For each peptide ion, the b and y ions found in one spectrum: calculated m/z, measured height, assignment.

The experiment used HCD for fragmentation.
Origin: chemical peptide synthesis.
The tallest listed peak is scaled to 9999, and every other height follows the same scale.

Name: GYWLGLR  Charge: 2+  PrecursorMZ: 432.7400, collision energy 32
175.119=2500 <y1>
221.092=900 <b2>
288.203=500 <y2>
345.224=8100 <y3>
407.171=600 <b3>
458.309=9999 <y4>
644.388=9799 <y5>

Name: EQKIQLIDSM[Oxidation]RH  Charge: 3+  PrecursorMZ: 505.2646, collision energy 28
156.077=1875 <y1>
258.108=625 <b2>
273.626=2812 <y4++>
312.178=312 <y2>
331.140=2187 <y5++>
370.719=625 <b6++>
387.682=1875 <y6++>
444.224=1250 <y7++>
459.213=625 <y3>
508.253=1250 <y8++>
546.245=3125 <y4>
564.795=1875 <y9++>
627.346=625 <b5>
628.843=2812 <y10++>
661.272=9999 <y5>
740.430=937 <b6>
774.356=2187 <y6>
887.440=625 <y7>

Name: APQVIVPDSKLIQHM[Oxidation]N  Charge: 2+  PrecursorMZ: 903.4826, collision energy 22
133.061=500 <y1>
169.097=300 <b2>
280.096=700 <y2>
297.156=900 <b3>
396.224=2900 <b4>
417.155=1300 <y3>
509.308=4799 <b5>
545.214=800 <y4>
608.377=7699 <b6>
658.298=600 <y5>
705.874=300 <y12++>
755.408=700 <y13++>
763.938=1200 <b14++>
771.382=800 <y6>
819.438=1800 <y14++>
820.456=600 <b8>
837.456=3100 <b15++>
867.964=1200 <y15++>
986.509=1200 <y8>
1101.536=200 <y9>
1198.589=9999 <y10>
1261.751=700 <b12>
1297.657=3000 <y11>
1389.810=800 <b13>
1410.741=1500 <y12>

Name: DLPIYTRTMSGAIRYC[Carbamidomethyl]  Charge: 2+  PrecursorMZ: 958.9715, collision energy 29
179.048=600 <y1>
229.118=200 <b2>
326.171=400 <b3>
342.112=300 <y2>
439.255=100 <b4>
498.213=200 <y3>
658.316=200 <y11++>
739.356=200 <y6>
788.419=1200 <b14++>
826.388=200 <y7>
844.916=1000 <y14++>
859.467=100 <b7>
869.951=800 <b15++>
901.458=9999 <y15++>
1058.476=300 <y9>
1178.587=100 <b10>
1306.646=100 <b12>
1419.730=200 <b13>

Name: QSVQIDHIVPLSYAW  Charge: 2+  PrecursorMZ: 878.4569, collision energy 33
205.097=8900 <y1>
216.098=1000 <b2>
276.134=7900 <y2>
315.166=1200 <b3>
404.701=600 <b7++>
439.198=500 <y3>
443.225=2500 <b4>
461.243=3100 <b8++>
510.777=1800 <b9++>
526.230=300 <y4>
556.309=400 <b5>
559.304=1100 <b10++>
615.846=300 <b11++>
659.362=500 <b12++>
671.336=600 <b6>
736.366=2500 <y6>
808.395=2700 <b7>
835.435=200 <y7>
921.479=4199 <b8>
1020.547=9999 <b9>
1230.684=800 <b11>
1317.716=900 <b12>
1480.779=300 <b13>
1551.817=400 <b14>

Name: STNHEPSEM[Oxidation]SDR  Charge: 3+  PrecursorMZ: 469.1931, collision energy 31
175.119=4299 <y1>
189.087=2700 <b2>
262.610=900 <y4++>
285.119=1000 <b5++>
290.146=1500 <y2>
327.132=100 <y5++>
333.646=1000 <b6++>
370.648=100 <y6++>
377.178=9999 <y3>
419.174=1999 <y7++>
440.189=2199 <b4>
441.683=400 <b8++>
483.695=200 <y8++>
515.201=200 <b9++>
524.213=8798 <y4>
552.225=1500 <y9++>
569.231=9198 <b5>
609.246=1100 <y10++>
653.256=3798 <y5>
659.770=400 <y11++>
666.284=900 <b6>
740.288=2300 <y6>
753.316=1800 <b7>
837.341=3200 <y7>
882.359=1300 <b8>
966.383=800 <y8>